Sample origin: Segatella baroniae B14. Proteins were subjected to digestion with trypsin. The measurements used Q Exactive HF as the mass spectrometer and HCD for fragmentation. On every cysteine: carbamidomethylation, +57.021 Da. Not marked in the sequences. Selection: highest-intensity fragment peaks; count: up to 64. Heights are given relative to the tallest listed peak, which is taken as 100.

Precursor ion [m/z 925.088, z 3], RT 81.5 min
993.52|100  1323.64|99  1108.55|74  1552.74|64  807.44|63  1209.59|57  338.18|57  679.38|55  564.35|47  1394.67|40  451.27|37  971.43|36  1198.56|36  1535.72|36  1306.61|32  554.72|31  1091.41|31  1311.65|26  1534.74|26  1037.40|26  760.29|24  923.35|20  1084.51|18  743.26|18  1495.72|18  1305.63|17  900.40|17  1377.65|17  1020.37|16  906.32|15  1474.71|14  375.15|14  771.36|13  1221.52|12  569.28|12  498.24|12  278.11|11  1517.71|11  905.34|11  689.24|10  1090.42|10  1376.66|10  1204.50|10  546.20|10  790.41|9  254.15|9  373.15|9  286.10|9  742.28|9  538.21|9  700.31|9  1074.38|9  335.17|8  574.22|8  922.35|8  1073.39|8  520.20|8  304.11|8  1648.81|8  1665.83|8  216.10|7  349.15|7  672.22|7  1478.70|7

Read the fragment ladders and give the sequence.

The neutral mass of the precursor (m/z 925.088, 3+) is 2772.242 Da.

y-ion series, C-terminus onward, starting at 19.018 (water plus a proton):
y2 338.18: +319.16 = tentatively R + Y, order unknown
y3 451.27: +113.09 = L/I
y4 564.35: +113.08 = L/I
y5 679.38: +115.03 = D
y6 807.44: +128.06 = Q
y7 993.52: +186.08 = W
y8 1108.55: +115.03 = D
y9 1209.59: +101.04 = T
y10 1323.64: +114.05 = N
y11 1394.67: +71.03 = A
y12 1495.72: +101.05 = T
y13 1552.74: +57.02 = G
y14 1665.83: +113.09 = L/I
MH+ minus the last y ion: 1107.42 = an unresolved gap

b series (read from the N-terminus; start 1.007, a proton):
b? 373.15: +372.14 = perhaps W + W
b? 574.22: +201.07 = tentatively N + S, order unknown
b? 760.29: +186.07 = tentatively W, or A + D, or E + G, order unknown
b? 923.35: +163.06 = Y
b? 1037.40: +114.05 = N
b? 1221.52: +184.12 = tentatively A + L/I, order unknown

The complement of y 1665.83 lies 71.03 from b 1037.40: A

The steps fix [gap 372.14][gap 201.07][gap 186.07]YNALGTANTDWQDLL[gap 319.16], where a mass stands for residues that they leave open. L stands for leucine or isoleucine, which have the same mass.

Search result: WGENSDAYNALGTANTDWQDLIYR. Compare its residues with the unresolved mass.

- WGE: calculated 372.143, observed 372.14
- NS: calculated 201.075, observed 201.07
- DA: calculated 186.064, observed 186.07
- YR: calculated 319.164, observed 319.16
Peptide mass: 2772.242 Da (calculated).

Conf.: secure, 99%
What each peak is:
216.10 NT internal
278.11 YN internal
338.18 y2
349.15 AYN internal
373.15 b3
451.27 y3
564.35 y4
574.22 b5
672.22 b6-NH3
679.38 y5
742.28 b7-H2O
743.26 b7-NH3
760.29 b7
790.41 y6-NH3
807.44 y6
905.34 b8-H2O
906.32 b8-NH3
923.35 b8
993.52 y7
1020.37 b9-NH3
1037.40 b9
1090.42 b10-H2O
1091.41 b10-NH3
1108.55 y8
1204.50 b11-NH3
1209.59 y9
1221.52 b11
1305.63 y10-H2O
1306.61 y10-NH3
1323.64 y10
1376.66 y11-H2O
1377.65 y11-NH3
1394.67 y11
1478.70 y12-NH3
1495.72 y12
1534.74 y13-H2O
1535.72 y13-NH3
1552.74 y13
1665.83 y14
Probably co-isolated: SSEAYLNLAEAMAYMGK (2+, m/z 924.92): b3 304.11, y3 335.17, b4 375.15, y4 498.24, b5 538.21, y5 569.28, y6 700.31, y7 771.36, y8 900.40, y9 971.43, y10 1084.51, y11 1198.56, y12 1311.65, y13 1474.71